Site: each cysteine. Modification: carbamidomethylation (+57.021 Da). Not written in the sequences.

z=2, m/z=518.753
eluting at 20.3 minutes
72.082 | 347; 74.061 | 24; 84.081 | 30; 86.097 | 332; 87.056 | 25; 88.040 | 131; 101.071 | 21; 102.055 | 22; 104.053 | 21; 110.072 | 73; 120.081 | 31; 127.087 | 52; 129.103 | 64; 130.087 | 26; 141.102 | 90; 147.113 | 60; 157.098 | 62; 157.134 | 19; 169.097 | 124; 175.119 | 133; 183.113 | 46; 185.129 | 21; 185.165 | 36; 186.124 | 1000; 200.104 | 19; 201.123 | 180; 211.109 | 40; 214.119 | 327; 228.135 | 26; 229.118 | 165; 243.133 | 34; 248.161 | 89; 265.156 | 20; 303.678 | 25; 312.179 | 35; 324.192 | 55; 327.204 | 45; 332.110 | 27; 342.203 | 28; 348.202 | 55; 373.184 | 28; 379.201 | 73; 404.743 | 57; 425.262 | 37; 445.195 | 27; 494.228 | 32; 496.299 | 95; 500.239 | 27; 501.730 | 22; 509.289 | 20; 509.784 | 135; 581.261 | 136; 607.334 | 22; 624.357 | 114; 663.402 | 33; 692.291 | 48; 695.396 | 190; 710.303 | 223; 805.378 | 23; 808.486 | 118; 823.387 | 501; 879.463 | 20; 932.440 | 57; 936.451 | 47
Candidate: NVIESDMTK, probability 99%
Modified residues: none
Matched intensity: 61%
Bond coverage: 7 of 8
Protein: Signal peptide peptidase SppA (sppA, A0A6L9JET4)
Residues: 289-297
Precursor neutral mass: 1035.491 Da
Order not shown by the fragments: N1-V2
Peak assignments:
72.082 | 347 = imm V; 74.061 | 24 = imm T; 84.081 | 30 = imm K-NH3; 86.097 | 332 = imm L/I; 87.056 | 25 = a1; 88.040 | 131 = imm D; 101.071 | 21 = ?; 102.055 | 22 = imm E; 104.053 | 21 = imm M; 110.072 | 73 = ?; 120.081 | 31 = ?; 127.087 | 52 = ?; 129.103 | 64 = y1-H2O; 130.087 | 26 = y1-NH3; 141.102 | 90 = ?; 147.113 | 60 = y1; 157.098 | 62 = ?; 157.134 | 19 = ?; 169.097 | 124 = ?; 175.119 | 133 = ?; 183.113 | 46 = ?; 185.129 | 21 = ?; 185.165 | 36 = ?; 186.124 | 1000 = a2; 200.104 | 19 = ?; 201.123 | 180 = ?; 211.109 | 40 = ?; 214.119 | 327 = b2; 228.135 | 26 = ?; 229.118 | 165 = ?; 243.133 | 34 = int IE; 248.161 | 89 = y2; 265.156 | 20 = ?; 303.678 | 25 = ?; 312.179 | 35 = ?; 324.192 | 55 = ?; 327.204 | 45 = b3; 332.110 | 27 = int ESD; 342.203 | 28 = ?; 348.202 | 55 = ?; 373.184 | 28 = ?; 379.201 | 73 = y3; 404.743 | 57 = ?; 425.262 | 37 = ?; 445.195 | 27 = int IESD; 494.228 | 32 = y4; 496.299 | 95 = ?; 500.239 | 27 = ?; 501.730 | 22 = ?; 509.289 | 20 = ?; 509.784 | 135 = ?; 581.261 | 136 = y5; 607.334 | 22 = ?; 624.357 | 114 = ?; 663.402 | 33 = ?; 692.291 | 48 = y6-H2O; 695.396 | 190 = ?; 710.303 | 223 = y6; 805.378 | 23 = y7-H2O; 808.486 | 118 = ?; 823.387 | 501 = y7; 879.463 | 20 = ?; 932.440 | 57 = ?; 936.451 | 47 = ?
Likely co-fragmented peptide: EVLAQAIHR [z=2] - y1 175.119; b2 229.118; y2 312.179; b3 342.203; y3 425.262; y4 496.299; y5 624.357; y6 695.396; y7 808.486

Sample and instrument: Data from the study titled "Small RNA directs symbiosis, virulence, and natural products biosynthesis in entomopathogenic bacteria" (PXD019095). The sample was sourced from Photorhabdus laumondii. Protein digestion was performed with trypsin. Data acquired on Q Exactive.